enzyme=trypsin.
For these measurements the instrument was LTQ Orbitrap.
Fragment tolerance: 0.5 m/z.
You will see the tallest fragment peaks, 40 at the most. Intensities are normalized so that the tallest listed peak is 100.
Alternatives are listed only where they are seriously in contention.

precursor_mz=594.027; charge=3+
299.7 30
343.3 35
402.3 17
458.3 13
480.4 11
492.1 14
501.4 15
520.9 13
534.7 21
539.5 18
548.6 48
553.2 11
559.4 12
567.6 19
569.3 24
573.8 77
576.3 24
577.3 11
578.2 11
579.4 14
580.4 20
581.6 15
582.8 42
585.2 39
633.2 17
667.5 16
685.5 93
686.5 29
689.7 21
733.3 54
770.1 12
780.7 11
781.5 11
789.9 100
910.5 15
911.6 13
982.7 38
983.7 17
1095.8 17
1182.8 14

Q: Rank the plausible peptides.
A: TTLSIKPLGAISPVLNR (very high)

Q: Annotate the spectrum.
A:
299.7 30 y5++
343.3 35 y6++
402.3 17 y3
458.3 13 ?
480.4 11 ?
492.1 14 b10++
501.4 15 y4
520.9 13 ?
534.7 21 ?
539.5 18 b11-H2O++
548.6 48 b11++
553.2 11 ?
559.4 12 ?
567.6 19 ?
569.3 24 y11++
573.8 77 ?
576.3 24 ?
577.3 11 ?
578.2 11 ?
579.4 14 ?
580.4 20 y5-H2O
581.6 15 ?
582.8 42 ?
585.2 39 ?
633.2 17 y12++
667.5 16 y6-H2O
685.5 93 y6
686.5 29 y6 isotope
689.7 21 y13++
733.3 54 y14++
770.1 12 ?
780.7 11 y15-H2O++ or y7-H2O
781.5 11 ?
789.9 100 y15++
910.5 15 ?
911.6 13 ?
982.7 38 b10
983.7 17 b10 isotope
1095.8 17 b11
1182.8 14 b12

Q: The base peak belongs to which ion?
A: The identity of the m/z 789.9 peak is y15++: the last 15 residues (LSIKPLGAISPVLNR), charge 2+.

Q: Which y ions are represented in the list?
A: y3, y4, y5, y6, y11, y12, y13, y14 and y15.